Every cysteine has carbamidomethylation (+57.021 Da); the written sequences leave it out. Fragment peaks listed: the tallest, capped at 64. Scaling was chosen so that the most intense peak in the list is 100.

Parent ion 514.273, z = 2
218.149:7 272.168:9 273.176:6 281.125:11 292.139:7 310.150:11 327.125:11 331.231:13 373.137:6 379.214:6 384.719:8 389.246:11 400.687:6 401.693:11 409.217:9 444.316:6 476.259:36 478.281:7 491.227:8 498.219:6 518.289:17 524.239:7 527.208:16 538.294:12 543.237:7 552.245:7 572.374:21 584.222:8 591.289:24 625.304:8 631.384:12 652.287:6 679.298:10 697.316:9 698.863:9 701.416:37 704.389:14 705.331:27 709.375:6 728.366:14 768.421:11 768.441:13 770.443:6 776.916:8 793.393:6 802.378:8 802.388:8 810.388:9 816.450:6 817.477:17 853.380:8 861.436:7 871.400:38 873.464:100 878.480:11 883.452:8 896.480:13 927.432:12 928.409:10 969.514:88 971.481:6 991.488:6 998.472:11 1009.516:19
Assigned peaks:
218.149 → y2
331.231 → y3
444.316 → y4
572.374 → y5
701.416 → y6
816.450 → y7
873.464 → y8
327.125 → b4
584.222 → b6
697.316 → b7
810.388 → b8
679.298 → b7-H2O
373.137 → int. DEQ
527.208 → int. PGDEQ
ID: GPGDEQLLAK
Est. probability: 99%
Modified residues: none; Calculated mass: 1026.5346 Da; Matched intensity: 29%; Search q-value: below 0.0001; Protein: DUF1131 domain-containing protein (CCNA_00058, A0A0H3C558); Residues: 127-136; Species: Caulobacter vibrioides

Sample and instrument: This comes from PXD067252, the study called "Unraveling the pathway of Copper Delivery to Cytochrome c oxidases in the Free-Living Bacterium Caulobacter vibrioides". The specimen is from Caulobacter vibrioides NA1000. Recorded for this sample: strain: NA1000; material: whole cells. Enzymatic digestion was performed using trypsin. Spectrometer: timsTOF Pro.